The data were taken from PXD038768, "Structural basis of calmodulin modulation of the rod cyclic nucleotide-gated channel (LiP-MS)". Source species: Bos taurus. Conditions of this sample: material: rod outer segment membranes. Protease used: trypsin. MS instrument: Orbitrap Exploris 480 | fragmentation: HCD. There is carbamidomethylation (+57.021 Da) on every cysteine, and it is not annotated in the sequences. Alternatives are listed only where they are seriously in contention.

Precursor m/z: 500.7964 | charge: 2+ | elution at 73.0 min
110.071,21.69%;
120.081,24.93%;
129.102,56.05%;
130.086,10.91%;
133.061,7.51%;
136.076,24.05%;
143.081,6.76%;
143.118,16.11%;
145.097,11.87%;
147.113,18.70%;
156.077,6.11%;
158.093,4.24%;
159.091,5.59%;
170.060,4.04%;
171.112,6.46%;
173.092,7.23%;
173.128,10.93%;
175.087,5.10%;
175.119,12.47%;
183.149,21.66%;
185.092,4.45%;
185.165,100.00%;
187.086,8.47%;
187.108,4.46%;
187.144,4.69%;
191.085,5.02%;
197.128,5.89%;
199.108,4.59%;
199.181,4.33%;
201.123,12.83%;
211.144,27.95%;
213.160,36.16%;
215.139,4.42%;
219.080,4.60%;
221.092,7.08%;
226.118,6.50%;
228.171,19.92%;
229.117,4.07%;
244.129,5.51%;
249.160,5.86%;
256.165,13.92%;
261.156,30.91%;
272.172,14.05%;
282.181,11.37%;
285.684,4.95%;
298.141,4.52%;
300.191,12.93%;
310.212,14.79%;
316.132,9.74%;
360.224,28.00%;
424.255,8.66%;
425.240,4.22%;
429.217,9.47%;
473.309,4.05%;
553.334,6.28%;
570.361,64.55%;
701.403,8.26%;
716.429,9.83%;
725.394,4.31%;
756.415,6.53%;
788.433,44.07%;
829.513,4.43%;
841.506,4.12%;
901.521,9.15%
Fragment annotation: y(1) = 147.113, y(2) = 261.156, y(3) = 360.224, y(4) = 473.309, y(5) = 570.361, y(5)++ = 285.684, y(6) = 701.403, y(7) = 788.433, y(8) = 901.521, b(2) = 213.160, b(3) = 300.191, y(1)-H2O = 129.102, y(1)-NH3 = 130.086, y(2)-NH3 = 244.129, y(5)-NH3 = 553.334, b(3)-H2O = 282.181, a(2) = 185.165, LS-CO internal = 173.128, PI-CO internal = 183.149, SM-CO internal = 191.085, LS internal = 201.123, PI internal = 211.144, SM internal = 219.080, PIV internal = 310.212, SMP internal = 316.132, PIVN internal = 424.255, LSMP internal = 429.217
Peptide candidates:
  VLSMPIVNK | near certain
Formula: C45H81N11O12S; Precursor neutral mass: 999.578 Da; Termini: one end was not made by the enzyme